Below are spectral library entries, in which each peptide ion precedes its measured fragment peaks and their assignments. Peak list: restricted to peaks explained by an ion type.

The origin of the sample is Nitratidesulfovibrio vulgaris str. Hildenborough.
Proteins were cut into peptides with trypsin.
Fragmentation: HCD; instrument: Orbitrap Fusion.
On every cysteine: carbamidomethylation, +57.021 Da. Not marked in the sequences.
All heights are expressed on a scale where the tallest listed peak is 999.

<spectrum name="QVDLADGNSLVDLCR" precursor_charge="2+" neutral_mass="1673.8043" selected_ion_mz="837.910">
<mz>200.14 325.15 448.23 563.27 828.90 862.45 1033.51 1148.54 1219.58 1447.69</mz>
<intensity>346 210 223 245 752 263 886 999 789 274</intensity>
<ann>"a_2" "b_3-H2O" "y_3" "y_4" "prec-H2O^2" "y_7" "y_9" "y_10" "y_11" "y_13"</ann>
</spectrum>
Assignment confidence: 0.99

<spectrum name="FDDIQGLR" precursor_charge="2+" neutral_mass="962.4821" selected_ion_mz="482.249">
<mz>120.08 158.09 175.12 235.11 263.10 345.23 378.13 455.27 456.26 473.28 586.37 701.40 816.42</mz>
<intensity>999 32 228 204 124 165 243 34 76 355 331 550 453</intensity>
<ann>"immonium F" "y_1-NH3" "y_1" "a_2" "b_2" "y_3" "b_3" "y_4-H2O" "y_4-NH3" "y_4" "y_5" "y_6" "y_7"</ann>
</spectrum>
Assignment confidence: 0.99

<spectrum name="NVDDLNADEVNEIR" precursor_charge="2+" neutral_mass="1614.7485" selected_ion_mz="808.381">
<mz>186.12 214.12 444.17 630.36 759.41 874.43 945.47 1059.51 1172.60 1402.65</mz>
<intensity>833 314 217 207 251 652 325 999 312 739</intensity>
<ann>"a_2" "b_2" "b_4" "y_5" "y_6" "y_7" "y_8" "y_9" "y_10" "y_12"</ann>
</spectrum>
Assignment confidence: 0.99